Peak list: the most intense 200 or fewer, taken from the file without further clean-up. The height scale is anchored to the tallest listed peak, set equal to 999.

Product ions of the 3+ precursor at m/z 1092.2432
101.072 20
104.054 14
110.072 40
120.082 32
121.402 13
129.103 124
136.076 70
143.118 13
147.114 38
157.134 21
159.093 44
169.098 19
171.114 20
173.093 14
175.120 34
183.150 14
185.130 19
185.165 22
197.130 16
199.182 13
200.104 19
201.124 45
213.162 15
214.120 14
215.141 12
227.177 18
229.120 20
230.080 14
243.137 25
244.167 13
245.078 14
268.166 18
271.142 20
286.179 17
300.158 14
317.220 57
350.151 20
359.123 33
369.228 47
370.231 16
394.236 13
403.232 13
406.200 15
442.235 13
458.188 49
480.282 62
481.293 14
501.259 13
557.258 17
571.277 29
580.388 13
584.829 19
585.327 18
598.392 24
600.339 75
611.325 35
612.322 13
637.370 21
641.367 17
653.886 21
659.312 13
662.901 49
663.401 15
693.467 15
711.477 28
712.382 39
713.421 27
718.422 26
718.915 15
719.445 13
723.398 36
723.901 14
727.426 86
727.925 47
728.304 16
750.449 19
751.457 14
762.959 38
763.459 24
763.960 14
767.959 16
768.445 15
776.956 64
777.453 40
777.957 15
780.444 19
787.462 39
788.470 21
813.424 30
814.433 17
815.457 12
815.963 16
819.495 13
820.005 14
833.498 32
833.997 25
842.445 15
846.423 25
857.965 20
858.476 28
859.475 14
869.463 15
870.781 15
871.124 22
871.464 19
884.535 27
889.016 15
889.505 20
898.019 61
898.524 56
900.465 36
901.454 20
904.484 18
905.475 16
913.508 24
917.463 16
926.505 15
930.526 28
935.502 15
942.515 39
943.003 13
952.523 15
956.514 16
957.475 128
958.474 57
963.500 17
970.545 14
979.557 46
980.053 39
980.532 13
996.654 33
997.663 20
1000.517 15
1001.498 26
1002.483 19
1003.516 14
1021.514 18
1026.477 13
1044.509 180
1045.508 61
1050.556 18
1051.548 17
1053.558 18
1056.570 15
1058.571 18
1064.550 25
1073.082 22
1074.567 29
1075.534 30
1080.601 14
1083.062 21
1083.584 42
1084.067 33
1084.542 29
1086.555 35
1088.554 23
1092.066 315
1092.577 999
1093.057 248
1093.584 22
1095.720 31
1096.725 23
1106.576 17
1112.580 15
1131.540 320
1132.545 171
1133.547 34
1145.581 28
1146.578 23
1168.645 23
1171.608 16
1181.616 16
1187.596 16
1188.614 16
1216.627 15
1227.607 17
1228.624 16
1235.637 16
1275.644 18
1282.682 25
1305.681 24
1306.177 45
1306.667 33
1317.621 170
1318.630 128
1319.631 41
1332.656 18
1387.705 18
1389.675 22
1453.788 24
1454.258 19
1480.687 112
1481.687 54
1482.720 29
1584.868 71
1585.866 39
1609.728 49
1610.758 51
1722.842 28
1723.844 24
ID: EVKKILTALVNDEVLEYWSSGSTTMYGLK [99%]
Modifications: none; Chemical formula: C148H236N34O47S; Theoretical neutral mass: 3273.6843 Da; Precursor error: +7.2 ppm; Intensity explained: 44%; Bond coverage: 19 of 28; Organism: Nitratidesulfovibrio vulgaris; Measured neutral mass: 3273.708 Da; Stretches of unproven order: E1-V2, K3-I5, T7-L9, N11-D12, G21-S22, G27-L28
Fragment annotation: 147.114 y1, 317.220 y3, 480.282 y4, 611.325 y5, 813.424 y7, 957.475 y9, 1044.509 y10, 1131.540 y11, 1317.621 y12, 659.312 y12 2+, 1480.687 y13, 1609.728 y14, 229.120 b2, 598.392 b5, 711.477 b6, 996.654 b9, 1095.720 b10, 662.901 b12 2+, 727.426 b13 2+, 776.956 b14 2+, 833.498 b15 2+, 898.019 b16 2+, 979.557 b17 2+, 129.103 y1-H2O, 580.388 b5-H2O, 693.467 b6-H2O, 718.422 b13-H2O 2+, 768.445 b14-NH3 2+, 889.016 b16-H2O 2+, 889.505 b16-NH3 2+, 970.545 b17-H2O 2+, 201.124 a2, 143.118 int(GL-CO), 157.134 int(AL-CO), 171.114 int(GL), 173.093 int(TA), 185.130 int(AL), 185.165 int(LV-CO), 197.130 int(LT-H2O), 199.182 int(IL-CO), 213.162 int(LV), 214.120 int(VN), 215.141 int(LT), 227.177 int(IL), 230.080 int(ND), 243.137 int(LE), 245.078 int(DE), 268.166 int(LTA-H2O), 286.179 int(LTA), 350.151 int(YW), 359.123 int(NDE), 406.200 int(LEY), 442.235 int(LVND), 458.188 int(VNDE), 104.054 immonium M, 136.076 immonium Y, 159.093 immonium W, 663.401 b12 2+ M+1, 727.925 b13 2+ M+1, 777.453 b14 2+ M+1, 777.957 b14 2+ M+2, 814.433 y7 M+1, 833.997 b15 2+ M+1, 898.524 b16 2+ M+1, 958.474 y9 M+1, 980.053 b17 2+ M+1, 997.663 b9 M+1, 1045.508 y10 M+1, 1096.725 b10 M+1, 1132.545 y11 M+1, 1133.547 y11 M+2, 1318.630 y12 M+1, 1319.631 y12 M+2, 1481.687 y13 M+1

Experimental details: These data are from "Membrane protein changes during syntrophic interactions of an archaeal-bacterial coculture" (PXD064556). The study's record names Nitratidesulfovibrio vulgaris str. Hildenborough and Methanococcus maripaludis S2. Recorded for this sample: material: whole cells; medium: CCMA medium, anaerobic, 37 °C; time: stationary phase. enzyme=trypsin. Tandem mass spectra were obtained on Orbitrap Exploris 480 by means of HCD fragmentation.